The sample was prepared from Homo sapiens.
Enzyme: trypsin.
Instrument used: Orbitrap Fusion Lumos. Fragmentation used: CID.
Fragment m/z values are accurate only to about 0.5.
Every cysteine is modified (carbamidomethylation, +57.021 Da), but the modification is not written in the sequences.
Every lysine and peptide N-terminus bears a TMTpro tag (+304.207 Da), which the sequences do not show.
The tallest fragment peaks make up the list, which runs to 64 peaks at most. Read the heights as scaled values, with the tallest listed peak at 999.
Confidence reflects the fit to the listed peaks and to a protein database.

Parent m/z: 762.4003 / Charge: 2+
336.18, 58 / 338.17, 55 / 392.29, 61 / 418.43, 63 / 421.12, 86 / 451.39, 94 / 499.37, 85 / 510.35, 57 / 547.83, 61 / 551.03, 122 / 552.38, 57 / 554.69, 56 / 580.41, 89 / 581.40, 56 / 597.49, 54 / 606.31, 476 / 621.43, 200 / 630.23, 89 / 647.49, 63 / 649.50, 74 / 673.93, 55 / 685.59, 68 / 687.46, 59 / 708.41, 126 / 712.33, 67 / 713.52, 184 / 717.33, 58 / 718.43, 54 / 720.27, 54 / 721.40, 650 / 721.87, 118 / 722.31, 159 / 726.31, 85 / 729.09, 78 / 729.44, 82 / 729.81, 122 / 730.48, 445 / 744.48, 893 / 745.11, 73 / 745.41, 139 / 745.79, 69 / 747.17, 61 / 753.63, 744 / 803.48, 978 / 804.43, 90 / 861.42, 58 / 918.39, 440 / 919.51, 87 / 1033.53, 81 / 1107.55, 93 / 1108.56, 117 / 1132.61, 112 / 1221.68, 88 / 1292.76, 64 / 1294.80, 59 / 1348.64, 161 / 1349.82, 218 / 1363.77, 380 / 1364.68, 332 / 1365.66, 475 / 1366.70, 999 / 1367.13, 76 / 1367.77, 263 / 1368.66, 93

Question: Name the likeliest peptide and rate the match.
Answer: SVDDTSQAIQR
Confidence in the match: 0.99
Competing matches: -

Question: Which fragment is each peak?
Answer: b1 = 392.29 | b3 = 606.31 | b4 = 721.40 | precursor-18(2+) = 753.63 | y7 = 803.48 | y8 = 918.39 | y8 13C = 919.51 | y9 = 1033.53 | b8 = 1108.56 | y10 = 1132.61 | b9 = 1221.68 | b10 = 1349.82

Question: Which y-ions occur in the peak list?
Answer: y7, y8, y9 and y10.

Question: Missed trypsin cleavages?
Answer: None were missed.

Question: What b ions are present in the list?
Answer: b1, b3, b4, b8, b9 and b10.